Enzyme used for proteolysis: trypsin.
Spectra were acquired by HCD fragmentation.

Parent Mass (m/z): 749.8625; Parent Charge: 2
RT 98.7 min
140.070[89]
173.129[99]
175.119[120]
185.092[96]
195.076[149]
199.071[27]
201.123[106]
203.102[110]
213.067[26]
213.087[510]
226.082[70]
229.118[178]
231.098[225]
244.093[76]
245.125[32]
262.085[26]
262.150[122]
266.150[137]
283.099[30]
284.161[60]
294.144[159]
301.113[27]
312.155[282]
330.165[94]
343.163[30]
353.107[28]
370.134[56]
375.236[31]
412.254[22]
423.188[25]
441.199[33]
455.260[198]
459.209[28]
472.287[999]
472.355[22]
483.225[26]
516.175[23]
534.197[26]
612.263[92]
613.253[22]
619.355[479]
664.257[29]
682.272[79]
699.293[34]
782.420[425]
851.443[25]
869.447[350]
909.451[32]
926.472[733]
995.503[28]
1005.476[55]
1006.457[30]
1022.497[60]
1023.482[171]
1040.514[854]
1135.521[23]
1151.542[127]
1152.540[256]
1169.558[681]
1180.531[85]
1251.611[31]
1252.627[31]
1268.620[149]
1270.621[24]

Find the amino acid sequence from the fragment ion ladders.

Precursor: m/z 749.8625; charge: 2+; neutral mass: 1497.710 Da.

y series | from C-terminus | start H2O + H+ (19.018):
y1 175.119: +156.101 = R
y2 262.150: +87.031 = S
y3 375.236: +113.086 = L/I
y4 472.287: +97.051 = P
y5 619.355: +147.068 = F
y6 782.420: +163.065 = Y
y7 869.447: +87.027 = S
y8 926.472: +57.025 = G
y9 1040.514: +114.042 = N
y10 1169.558: +129.044 = E
y11 1268.620: +99.062 = V
From the last y ion up to MH+: 230.10 = a gap (could be E + T, or M + V, in either order)

With a proton (1.007) as the starting point, the b ladder from the N-terminus reads:
b2 231.098: +230.091 = a gap (could be E + T, or M + V, in either order)
b3 330.165: +99.067 = V
b4 459.209: +129.044 = E

What the steps support is (230.091 Da)VENGSYFPLSR; they leave the rest open. L = Leu or Ile.

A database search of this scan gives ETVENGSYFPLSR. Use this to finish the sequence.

230.091 = ET (calculated 230.090)
Its calculated mass is 1497.710 Da, and the precursor gives 1497.710.

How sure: 99%
Peak annotations: 173.129 TV-CO internal | 175.119 y1 | 201.123 TV internal | 203.102 a2 | 213.087 b2-H2O | 226.082 EN-H2O internal | 229.118 VE internal | 231.098 b2 | 244.093 EN internal | 245.125 y2-NH3 | 262.150 y2 | 301.113 ENG internal | 312.155 b3-H2O | 330.165 b3 | 343.163 VEN internal | 375.236 y3 | 441.199 b4-H2O | 455.260 y4-NH3 | 459.209 b4 | 472.287 y4 | 612.263 b6-H2O | 619.355 y5 | 699.293 b7-H2O | 782.420 y6 | 851.443 y7-H2O | 869.447 y7 | 909.451 y8-NH3 | 926.472 y8 | 1022.497 y9-H2O | 1023.482 y9-NH3 | 1040.514 y9 | 1151.542 y10-H2O | 1152.540 y10-NH3 | 1169.558 y10 | 1268.620 y11